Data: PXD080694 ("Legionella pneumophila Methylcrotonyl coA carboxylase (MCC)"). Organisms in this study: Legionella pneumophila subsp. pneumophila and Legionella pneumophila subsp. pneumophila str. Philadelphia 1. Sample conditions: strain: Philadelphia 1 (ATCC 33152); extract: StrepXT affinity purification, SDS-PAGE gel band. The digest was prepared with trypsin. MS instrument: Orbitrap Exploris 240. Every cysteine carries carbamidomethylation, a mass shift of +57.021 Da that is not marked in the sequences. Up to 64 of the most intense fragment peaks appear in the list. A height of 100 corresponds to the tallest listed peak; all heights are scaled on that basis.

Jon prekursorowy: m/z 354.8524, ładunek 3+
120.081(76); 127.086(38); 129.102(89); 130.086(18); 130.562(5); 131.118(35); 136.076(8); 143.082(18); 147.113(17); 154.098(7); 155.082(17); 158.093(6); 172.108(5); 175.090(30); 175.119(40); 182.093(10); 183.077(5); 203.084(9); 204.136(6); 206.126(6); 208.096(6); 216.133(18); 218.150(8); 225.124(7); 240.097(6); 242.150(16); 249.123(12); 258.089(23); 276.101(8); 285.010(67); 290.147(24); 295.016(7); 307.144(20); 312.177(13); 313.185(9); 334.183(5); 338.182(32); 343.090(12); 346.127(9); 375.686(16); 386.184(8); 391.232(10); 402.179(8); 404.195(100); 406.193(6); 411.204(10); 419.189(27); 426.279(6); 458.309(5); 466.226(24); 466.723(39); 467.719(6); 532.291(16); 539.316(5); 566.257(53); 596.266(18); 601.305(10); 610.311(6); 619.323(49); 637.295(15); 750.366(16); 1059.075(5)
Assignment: LQAMSKPCK 0.99
Chemical formula: C44H79N13O13S2
Explained intensity: 39%
Bond coverage: 7 of 8
Protein: Chaperonin GroEL (groEL, Q5ZXP3)
Protein positions: 130-138
Precursor neutral mass: 1061.535 Da
Marked peaks:
129.102	y1-H2O
130.086	y1-NH3
147.113	y1
225.124	b2-NH3
242.150	b2
307.144	y2
313.185	b3
375.686	y6++
386.184	y3-H2O
404.195	y3
411.204	y7++
466.226	y8-H2O++
466.723	y8-NH3++
532.291	y4
601.305	y5-H2O
619.323	y5
750.366	y6